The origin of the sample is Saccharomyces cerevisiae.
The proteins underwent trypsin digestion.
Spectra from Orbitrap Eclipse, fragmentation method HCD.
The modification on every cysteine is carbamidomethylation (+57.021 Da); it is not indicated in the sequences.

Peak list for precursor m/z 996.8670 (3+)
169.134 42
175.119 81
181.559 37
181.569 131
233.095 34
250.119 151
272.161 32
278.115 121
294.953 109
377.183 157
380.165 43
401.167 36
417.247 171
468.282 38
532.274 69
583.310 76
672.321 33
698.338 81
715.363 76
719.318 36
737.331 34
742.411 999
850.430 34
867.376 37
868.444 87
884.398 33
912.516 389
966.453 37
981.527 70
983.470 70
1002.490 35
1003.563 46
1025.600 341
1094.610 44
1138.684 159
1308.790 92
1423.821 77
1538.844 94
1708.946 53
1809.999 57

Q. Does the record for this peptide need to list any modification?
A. Yes. Mods: acetylation on K12, acetylation on K15 and acetylation on K18.

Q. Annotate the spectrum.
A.
mz,ion
175.119,y_1
233.095,internal TM
250.119,a_2
272.161,internal TK[Acetyl]
278.115,b_2
377.183,b_3
380.165,internal TMF
401.167,internal K[Acetyl]DD
417.247,y_3
468.282,internal PVTK[Acetyl]
532.274,y_4
583.310,internal PVTK[Acetyl]D
698.338,internal PVTK[Acetyl]DD
719.318,b_6-H2O
737.331,b_6
742.411,y_6
867.376,b_7-NH3
884.398,b_7
912.516,y_7
983.470,b_8
1003.563,y_16^2
1025.600,y_8
1138.684,y_9
1308.790,y_10
1423.821,y_11
1538.844,y_12
1708.946,y_13
1809.999,y_14

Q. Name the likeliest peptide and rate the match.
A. NYVQTMFVPVTK[Acetyl]DDK[Acetyl]LLK[Acetyl]PLDLER
Confidence: 90%

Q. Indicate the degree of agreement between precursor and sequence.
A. With a calculated m/z of 996.8632, the error comes to +3.8 ppm.

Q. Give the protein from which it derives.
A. ERAD-associated E3 ubiquitin-protein ligase DOA10 (SSM4, P40318), residues 904 to 927.

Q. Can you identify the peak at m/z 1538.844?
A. m/z: 1538.844 | Ion: y_12 | Description: the last 12 residues (DDKLLKPLDLER), charge 1+

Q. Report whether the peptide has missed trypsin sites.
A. None present.